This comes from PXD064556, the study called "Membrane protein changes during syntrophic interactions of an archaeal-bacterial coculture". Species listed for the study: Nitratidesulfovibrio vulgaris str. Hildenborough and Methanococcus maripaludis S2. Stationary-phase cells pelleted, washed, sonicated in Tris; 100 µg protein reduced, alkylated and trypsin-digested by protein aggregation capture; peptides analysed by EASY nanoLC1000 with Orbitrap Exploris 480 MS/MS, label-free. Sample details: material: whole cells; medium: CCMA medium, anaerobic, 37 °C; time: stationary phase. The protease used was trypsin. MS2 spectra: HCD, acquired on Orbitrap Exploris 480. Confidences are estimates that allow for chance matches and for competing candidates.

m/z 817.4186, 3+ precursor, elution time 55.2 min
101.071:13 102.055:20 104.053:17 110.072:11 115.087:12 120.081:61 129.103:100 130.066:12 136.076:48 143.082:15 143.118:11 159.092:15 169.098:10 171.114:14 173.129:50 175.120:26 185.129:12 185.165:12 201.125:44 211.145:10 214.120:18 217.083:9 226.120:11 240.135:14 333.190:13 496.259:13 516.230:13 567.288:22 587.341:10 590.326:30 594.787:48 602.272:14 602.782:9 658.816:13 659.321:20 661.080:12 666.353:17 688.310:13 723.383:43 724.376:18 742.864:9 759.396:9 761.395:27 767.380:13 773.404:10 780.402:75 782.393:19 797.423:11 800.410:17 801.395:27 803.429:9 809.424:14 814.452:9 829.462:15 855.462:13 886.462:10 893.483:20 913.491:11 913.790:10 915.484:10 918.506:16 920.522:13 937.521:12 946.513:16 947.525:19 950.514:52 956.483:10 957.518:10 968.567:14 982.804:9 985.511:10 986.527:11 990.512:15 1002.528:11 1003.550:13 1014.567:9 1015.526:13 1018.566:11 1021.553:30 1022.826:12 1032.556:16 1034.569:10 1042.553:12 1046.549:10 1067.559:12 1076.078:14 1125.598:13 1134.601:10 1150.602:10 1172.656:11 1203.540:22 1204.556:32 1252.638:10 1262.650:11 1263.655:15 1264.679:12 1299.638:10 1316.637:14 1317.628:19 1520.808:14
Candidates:
1. DTEGLPMKMAEIIAGLGGVAYSAR	high
Elemental formula: C106H176N28O34S2; Theoretical neutral mass: 2449.2345 Da; Precursor error: -0.2 ppm; Intensity explained: 29%; Bond coverage: 14 of 23; Taxon: Nitratidesulfovibrio vulgaris; Precursor neutral mass: 2449.234 Da
Fragment assignments:
m/z 780.402: y8
m/z 950.514: y10
m/z 136.076: immonium Y
m/z 723.383: y7
m/z 1021.553: y11
m/z 175.120: y1
m/z 567.288: y5
m/z 1203.540: b11
m/z 659.321: b12²⁺ isotope
m/z 102.055: immonium E
m/z 893.483: y9
m/z 214.120: internal GGV
m/z 666.353: y6
m/z 104.053: immonium M
m/z 1316.637: b12
m/z 602.272: b11²⁺
m/z 333.190: y3
m/z 496.259: y4
m/z 516.230: b5
m/z 1003.550: y11-H2O
m/z 658.816: b12²⁺
m/z 217.083: b2